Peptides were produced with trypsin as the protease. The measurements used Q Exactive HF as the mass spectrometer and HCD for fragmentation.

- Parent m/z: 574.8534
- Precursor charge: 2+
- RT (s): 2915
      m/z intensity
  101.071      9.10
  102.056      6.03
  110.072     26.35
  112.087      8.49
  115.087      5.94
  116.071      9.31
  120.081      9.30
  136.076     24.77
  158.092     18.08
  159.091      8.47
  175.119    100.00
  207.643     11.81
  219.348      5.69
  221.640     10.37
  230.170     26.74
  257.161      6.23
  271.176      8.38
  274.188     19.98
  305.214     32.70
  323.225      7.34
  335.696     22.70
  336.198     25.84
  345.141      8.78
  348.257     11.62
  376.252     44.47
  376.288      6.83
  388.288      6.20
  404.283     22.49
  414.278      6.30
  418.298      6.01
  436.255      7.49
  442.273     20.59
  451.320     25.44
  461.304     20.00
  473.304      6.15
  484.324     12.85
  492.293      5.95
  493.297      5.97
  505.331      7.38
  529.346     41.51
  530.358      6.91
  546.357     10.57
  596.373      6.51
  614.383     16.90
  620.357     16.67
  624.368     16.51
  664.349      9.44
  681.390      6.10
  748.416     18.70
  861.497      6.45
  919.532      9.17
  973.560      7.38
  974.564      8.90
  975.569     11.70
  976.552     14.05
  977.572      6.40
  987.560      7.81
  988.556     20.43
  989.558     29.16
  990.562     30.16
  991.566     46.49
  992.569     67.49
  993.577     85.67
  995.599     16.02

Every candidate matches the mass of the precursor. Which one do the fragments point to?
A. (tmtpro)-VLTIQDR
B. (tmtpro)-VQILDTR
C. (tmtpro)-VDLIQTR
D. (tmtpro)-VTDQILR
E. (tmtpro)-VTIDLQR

D, that is, (tmtpro)-VTDQILR. The b and y ions that match come to 2 for A, 2 for B, 2 for C, 7 for D and 3 for E.

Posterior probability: 98%
Marked peaks: 175.119 is y1 | 529.346 is y4 | 404.283 is b1 | 505.331 is b2 | 620.357 is b3 | 748.416 is b4 | 861.497 is b5 | 158.092 is y1-NH3 | 271.176 is y2-NH3 | 376.288 is a1 | 345.141 is int TDQ | 101.071 is Q immonium | 112.087 is R-NH3 immonium | 305.214 is whole tag